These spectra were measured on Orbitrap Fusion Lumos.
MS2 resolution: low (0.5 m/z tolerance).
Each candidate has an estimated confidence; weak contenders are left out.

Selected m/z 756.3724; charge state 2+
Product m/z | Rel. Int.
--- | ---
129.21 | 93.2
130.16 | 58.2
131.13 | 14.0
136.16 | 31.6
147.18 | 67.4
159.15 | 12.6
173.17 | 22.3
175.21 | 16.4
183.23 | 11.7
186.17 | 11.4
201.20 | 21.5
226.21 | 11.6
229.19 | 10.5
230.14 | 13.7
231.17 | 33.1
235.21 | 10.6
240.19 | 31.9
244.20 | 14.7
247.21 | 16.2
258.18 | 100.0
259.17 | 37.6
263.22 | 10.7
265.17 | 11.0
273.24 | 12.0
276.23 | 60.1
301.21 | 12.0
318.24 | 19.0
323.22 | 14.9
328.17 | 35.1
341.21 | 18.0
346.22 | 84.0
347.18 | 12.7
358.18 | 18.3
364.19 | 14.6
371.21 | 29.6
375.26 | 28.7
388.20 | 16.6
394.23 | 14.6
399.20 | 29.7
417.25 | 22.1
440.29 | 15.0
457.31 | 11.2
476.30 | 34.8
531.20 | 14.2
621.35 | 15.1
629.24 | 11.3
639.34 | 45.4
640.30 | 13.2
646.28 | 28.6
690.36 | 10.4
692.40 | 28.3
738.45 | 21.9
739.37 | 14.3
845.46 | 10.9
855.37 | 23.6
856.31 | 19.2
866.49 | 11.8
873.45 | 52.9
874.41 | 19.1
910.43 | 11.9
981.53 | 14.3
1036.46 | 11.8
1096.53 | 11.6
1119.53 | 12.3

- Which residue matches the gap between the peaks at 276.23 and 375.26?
  Observed difference: 99.03. Matching residue: valine (V). Residue mass: 99.07.

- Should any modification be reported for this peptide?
  Yes, the peptide bears ammonia loss on the N-terminus.

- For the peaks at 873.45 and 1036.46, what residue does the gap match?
  The separation is 163.01, consistent with tyrosine (Y) at residue mass 163.06.

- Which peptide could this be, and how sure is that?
  [Ammonia-loss]-QFSANDKVYTVEK
Assignment confidence: near certain, 99%

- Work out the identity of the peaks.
  129.21 -> y1-18, 136.16 -> imm Y, 147.18 -> y1, 231.17 -> a2, 258.18 -> y2-18, 276.23 -> y2, 318.24 -> a3, 328.17 -> b3-18, 346.22 -> b3, 375.26 -> y3, 399.20 -> b4-18, 417.25 -> b4, 476.30 -> y4, 531.20 -> b5, 621.35 -> y5-18, 629.24 -> b6-17, 639.34 -> y5, 640.30 -> y5 isotope, 646.28 -> b6, 738.45 -> y6, 845.46 -> a8, 855.37 -> b8-18, 866.49 -> y7, 873.45 -> b8, 874.41 -> b8 isotope, 981.53 -> y8, 1036.46 -> b9, 1119.53 -> b10-18

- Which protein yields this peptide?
  Phosphoglucomutase-1 (Pgm1, Q9D0F9), residues 458 to 470.

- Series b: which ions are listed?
  b3, b4, b5, b6, b8 and b9.

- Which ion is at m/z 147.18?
  The signal at m/z 147.18 is annotated y1: the last residue (K), charge 1+.